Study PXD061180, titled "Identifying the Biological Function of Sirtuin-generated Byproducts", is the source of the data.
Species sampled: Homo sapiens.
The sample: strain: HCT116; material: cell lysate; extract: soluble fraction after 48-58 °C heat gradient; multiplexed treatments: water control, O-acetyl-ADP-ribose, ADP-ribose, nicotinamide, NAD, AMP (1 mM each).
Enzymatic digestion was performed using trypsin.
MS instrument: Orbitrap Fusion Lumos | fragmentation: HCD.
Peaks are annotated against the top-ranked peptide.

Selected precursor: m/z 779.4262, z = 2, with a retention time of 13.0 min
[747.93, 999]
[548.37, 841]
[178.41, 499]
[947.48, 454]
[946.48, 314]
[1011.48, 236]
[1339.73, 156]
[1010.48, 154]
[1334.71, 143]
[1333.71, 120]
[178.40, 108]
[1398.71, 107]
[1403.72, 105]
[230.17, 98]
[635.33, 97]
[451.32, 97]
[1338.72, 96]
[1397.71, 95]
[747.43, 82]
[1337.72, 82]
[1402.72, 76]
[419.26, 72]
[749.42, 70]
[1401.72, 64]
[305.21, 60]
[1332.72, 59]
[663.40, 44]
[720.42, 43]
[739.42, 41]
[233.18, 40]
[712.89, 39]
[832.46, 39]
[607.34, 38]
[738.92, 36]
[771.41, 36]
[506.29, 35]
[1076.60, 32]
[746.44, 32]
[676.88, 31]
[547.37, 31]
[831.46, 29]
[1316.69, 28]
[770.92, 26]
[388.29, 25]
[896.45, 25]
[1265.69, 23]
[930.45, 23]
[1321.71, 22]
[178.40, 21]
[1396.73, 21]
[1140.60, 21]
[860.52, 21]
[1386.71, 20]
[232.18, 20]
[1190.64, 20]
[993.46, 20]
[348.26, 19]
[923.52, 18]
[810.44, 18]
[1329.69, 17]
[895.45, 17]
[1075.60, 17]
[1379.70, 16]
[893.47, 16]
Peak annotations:
- 305.21: whole tag
- 419.26: b1
- 451.32: y1
- 506.29: b2
- 548.37: y2
- 607.34: a3
- 635.33: b3
- 663.40: y3
- 746.44: y4-CH4SO
- 747.43: precursor-CH4SO²⁺
- 810.44: y4
- 831.46: b5-CH4SO
- 895.45: b5
- 923.52: y5
- 946.48: b6-CH4SO
- 993.46: b6-NH3
- 1010.48: b6
- 1075.60: y7-CH4SO
Match: (+304.21)-NSELM(+15.99)DPK(+304.21) (very high, 99%)
Modified residues: a TMTpro tag on the N-terminus, oxidation on M5 and a TMTpro tag on K8
Formula: C54[13C]14H114N12[15N]4O22S
Monoisotopic mass: 1556.8365 Da
Precursor mass error: +0.8 ppm
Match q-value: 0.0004
From protein: Golgi apparatus protein 1 (GLG1, Q92896)
Position in protein: 909-916
Species: Homo sapiens